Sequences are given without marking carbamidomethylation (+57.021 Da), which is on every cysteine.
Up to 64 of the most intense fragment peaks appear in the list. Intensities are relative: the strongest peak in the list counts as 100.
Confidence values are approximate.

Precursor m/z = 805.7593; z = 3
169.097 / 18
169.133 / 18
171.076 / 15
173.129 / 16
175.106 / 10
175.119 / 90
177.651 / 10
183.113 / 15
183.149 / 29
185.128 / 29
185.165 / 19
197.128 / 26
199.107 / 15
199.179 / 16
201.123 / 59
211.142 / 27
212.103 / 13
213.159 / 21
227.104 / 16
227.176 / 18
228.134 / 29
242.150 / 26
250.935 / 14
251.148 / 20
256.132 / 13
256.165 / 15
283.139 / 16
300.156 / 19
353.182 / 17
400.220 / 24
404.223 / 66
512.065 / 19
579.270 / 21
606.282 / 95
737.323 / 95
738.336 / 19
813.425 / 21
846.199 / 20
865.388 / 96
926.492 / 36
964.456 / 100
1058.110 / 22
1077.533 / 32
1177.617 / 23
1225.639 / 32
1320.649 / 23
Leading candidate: ALQSPTSQILGEILVQMSDTQR
How sure: secure
Close rivals: none
Molecular formula: C102H175N29O36S | Monoisotopic mass: 2414.2475 Da | Precursor mass error: +3.5 ppm | Cleavages seen: 11 of 21 | Protein match: BAR/IMD domain-containing adapter protein 2-like 2 (BAIAP2L2, Q6UXY1) | Residues: 62-83 | Organism: Homo sapiens | Observed mass: 2414.256 Da | Order not shown by the fragments: A1-L2, Q3-S4, P5-I9, L10-E12, S18-D19, T20-Q21
Ion assignments: 175.12 y1, 185.13 b2, 185.17 internal-LV-CO, 199.11 internal-PT, 199.18 internal-IL-CO, 213.16 internal-LV, 227.18 internal-IL, 228.13 internal-VQ, 242.15 internal-LQ, 300.16 internal-LGE, 400.22 b4, 404.22 y3, 606.28 y5, 737.32 y6, 865.39 y7, 926.49 b9, 964.46 y8, 1077.53 y9, 1225.64 b12

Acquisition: This sample is of Homo sapiens origin. Conditions of this sample: material: colon mucosa biopsy; clinical group: rheumatoid arthritis, gastrointestinal healthy; method: label-free LC-MS/MS, Q Exactive Plus, positive DDA. Digested with trypsin. Fragmented using HCD.